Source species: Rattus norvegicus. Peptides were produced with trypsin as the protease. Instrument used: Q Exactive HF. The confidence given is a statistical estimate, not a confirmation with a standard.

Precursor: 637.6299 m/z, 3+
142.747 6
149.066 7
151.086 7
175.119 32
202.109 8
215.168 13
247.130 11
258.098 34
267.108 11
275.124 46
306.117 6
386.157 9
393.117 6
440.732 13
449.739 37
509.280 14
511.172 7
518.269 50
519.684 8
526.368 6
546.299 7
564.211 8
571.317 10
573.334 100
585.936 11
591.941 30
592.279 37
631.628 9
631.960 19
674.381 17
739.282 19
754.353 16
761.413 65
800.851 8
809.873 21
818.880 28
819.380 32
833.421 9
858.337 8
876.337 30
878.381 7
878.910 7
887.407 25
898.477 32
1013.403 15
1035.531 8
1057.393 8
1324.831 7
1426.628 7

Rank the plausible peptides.
HHEDEIDHHSKEIER [very high]

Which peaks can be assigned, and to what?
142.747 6 ?
149.066 7 ?
151.086 7 ?
175.119 32 y1
202.109 8 ?
215.168 13 ?
247.130 11 a2
258.098 34 ?
267.108 11 int. HE
275.124 46 b2
306.117 6 ?
386.157 9 b3-H2O
393.117 6 ?
440.732 13 y7-H2O++
449.739 37 y7++
509.280 14 ?
511.172 7 ?
518.269 50 y8++
519.684 8 ?
526.368 6 ?
546.299 7 ?
564.211 8 ?
571.317 10 ?
573.334 100 ?
585.936 11 ?
591.941 30 y14+++
592.279 37 y14+++ iso1
631.628 9 precursor-H2O+++
631.960 19 precursor-H2O+++ iso1
674.381 17 y5
739.282 19 ?
754.353 16 y12++
761.413 65 y6
800.851 8 ?
809.873 21 y13-H2O++
818.880 28 y13++
819.380 32 y13++ iso1
833.421 9 ?
858.337 8 b7-H2O
876.337 30 b7
878.381 7 ?
878.910 7 ?
887.407 25 y14++
898.477 32 y7
1013.403 15 b8
1035.531 8 y8
1057.393 8 ?
1324.831 7 ?
1426.628 7 ?